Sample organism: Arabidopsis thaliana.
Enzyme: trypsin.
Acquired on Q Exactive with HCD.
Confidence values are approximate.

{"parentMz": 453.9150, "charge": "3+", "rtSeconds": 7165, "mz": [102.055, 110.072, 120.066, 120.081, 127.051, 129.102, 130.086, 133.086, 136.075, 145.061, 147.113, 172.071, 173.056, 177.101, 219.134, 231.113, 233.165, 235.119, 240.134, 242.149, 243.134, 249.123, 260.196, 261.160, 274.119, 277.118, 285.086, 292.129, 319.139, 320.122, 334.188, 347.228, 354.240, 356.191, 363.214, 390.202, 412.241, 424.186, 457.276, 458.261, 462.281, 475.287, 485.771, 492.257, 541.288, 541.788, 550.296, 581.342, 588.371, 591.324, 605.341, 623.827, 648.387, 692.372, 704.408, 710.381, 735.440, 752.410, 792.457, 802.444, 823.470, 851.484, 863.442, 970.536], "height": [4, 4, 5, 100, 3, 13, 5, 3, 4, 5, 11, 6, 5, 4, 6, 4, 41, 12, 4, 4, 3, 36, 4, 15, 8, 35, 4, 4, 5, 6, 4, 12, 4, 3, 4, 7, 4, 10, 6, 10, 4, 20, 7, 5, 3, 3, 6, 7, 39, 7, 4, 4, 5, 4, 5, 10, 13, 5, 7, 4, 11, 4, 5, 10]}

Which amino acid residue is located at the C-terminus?
Threonine (T).

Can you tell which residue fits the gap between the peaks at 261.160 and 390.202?
The gap is 129.042, which matches glutamate (E), residue mass 129.043.

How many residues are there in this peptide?
11 residues in total.

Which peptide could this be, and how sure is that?
LFEFLEKPHVT
Chance of being right: 0.99

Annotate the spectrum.
  102.06 y1-H2O
  110.07 immonium H
  120.07 y1
  120.08 immonium F
  219.13 y2
  233.17 a2
  235.12 int. PH
  243.13 int. LE
  249.12 int. FE-CO
  261.16 b2
  277.12 int. FE
  334.19 int. PHV
  356.19 y3
  363.21 int. KPH
  390.20 b3
  412.24 y7²⁺
  424.19 int. FEF
  462.28 int. KPHV
  485.77 y8²⁺
  492.26 int. EKPH
  541.29 y9-H2O²⁺
  541.79 y9-NH3²⁺
  550.30 y9²⁺
  581.34 y5
  623.83 y10²⁺
  692.37 y6-H2O
  710.38 y6
  823.47 y7
  970.54 y8

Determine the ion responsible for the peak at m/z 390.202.
m/z 390.202 is identified as b3, representing the first 3 residues (LFE), charge 1+.

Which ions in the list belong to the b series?
b2 and b3.

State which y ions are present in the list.
y1, y2, y3, y5, y6, y7, y8, y9 and y10.